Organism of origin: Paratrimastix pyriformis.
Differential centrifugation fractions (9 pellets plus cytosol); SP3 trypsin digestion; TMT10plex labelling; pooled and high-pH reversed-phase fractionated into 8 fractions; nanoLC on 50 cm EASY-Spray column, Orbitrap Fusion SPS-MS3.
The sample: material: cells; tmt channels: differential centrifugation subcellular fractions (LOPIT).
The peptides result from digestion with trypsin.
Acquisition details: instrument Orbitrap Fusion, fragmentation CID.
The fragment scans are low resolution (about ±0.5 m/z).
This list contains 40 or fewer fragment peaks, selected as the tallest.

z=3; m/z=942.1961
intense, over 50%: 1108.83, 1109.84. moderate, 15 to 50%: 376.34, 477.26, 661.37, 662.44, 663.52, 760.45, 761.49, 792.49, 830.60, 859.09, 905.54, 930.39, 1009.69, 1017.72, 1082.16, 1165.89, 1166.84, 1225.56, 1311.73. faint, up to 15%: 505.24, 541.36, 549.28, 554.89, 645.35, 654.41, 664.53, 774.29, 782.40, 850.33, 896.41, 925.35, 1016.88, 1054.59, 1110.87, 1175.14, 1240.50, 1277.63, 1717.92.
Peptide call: [TMT6plex]-VVLLQNLVGPGEVDEQLEGETK[TMT6plex] [99%]
Modifications: a TMT 6/10/11-plex tag on the N-terminus and a TMT 6/10/11-plex tag on K22; Formula: C119[13C]8H212N28[15N]2O41; Explained intensity: 59%; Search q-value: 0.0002; Protein: UDP-glucose 6-dehydrogenase (PAPYR_48, A0ABQ8UUQ9); Location: 284-305; Order taken from the database: V1-L3, Q5-L7, P10-V13, D14-Q16, G19-E20
Identified fragments:
* 376.34 = y1+
* 477.26 = y2+
* 541.36 = b3+
* 554.89 = b8++
* 645.35 = y4-H2O+
* 654.41 = b4+
* 663.52 = y4+
* 664.53 = y4+ M+1
* 792.49 = y5+
* 830.60 = y13++
* 859.09 = y14++
* 905.54 = y6+
* 1009.69 = b7+
* 1108.83 = b8+
* 1109.84 = b8+ M+1
* 1165.89 = b9+ or b20-H2O++
* 1225.56 = b21++
* 1277.63 = y9+